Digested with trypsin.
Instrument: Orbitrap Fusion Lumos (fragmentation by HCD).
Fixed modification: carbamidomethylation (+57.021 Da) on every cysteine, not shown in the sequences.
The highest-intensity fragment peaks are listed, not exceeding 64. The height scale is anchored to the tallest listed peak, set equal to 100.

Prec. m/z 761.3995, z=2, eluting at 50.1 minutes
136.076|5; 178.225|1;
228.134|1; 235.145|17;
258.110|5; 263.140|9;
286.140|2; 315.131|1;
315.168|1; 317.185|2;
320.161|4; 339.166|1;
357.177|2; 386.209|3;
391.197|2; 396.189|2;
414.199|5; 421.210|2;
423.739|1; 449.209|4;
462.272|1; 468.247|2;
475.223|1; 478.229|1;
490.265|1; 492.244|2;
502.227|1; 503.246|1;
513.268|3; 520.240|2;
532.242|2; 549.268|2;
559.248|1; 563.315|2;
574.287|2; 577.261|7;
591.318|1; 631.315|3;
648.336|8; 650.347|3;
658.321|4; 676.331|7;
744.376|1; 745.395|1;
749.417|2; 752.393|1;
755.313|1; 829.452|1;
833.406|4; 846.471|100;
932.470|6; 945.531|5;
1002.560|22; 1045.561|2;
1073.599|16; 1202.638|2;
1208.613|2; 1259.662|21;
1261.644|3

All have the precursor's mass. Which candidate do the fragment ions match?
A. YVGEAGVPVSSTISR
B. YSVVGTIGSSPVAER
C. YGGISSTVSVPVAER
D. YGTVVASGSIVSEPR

Option A.

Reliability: 99%
Marked peaks:
846.471 → y8
1002.560 → y10
1259.662 → y13
235.145 → a2
1073.599 → y11
263.140 → b2
648.336 → a7
577.261 → b6
676.331 → b7
136.076 → imm(Y)
258.110 → int GEA
945.531 → y9
658.321 → b7-H2O
449.209 → b4
320.161 → b3
650.347 → y6
1202.638 → y12
549.268 → a6
520.240 → b5
563.315 → y5
421.210 → a4
749.417 → y7
492.244 → a5
357.177 → int VGEA
286.140 → int VGE
423.739 → y8 2+
559.248 → b6-H2O
315.131 → int GEAG
752.393 → precursor-H2O 2+
502.227 → b5-H2O
228.134 → int AGV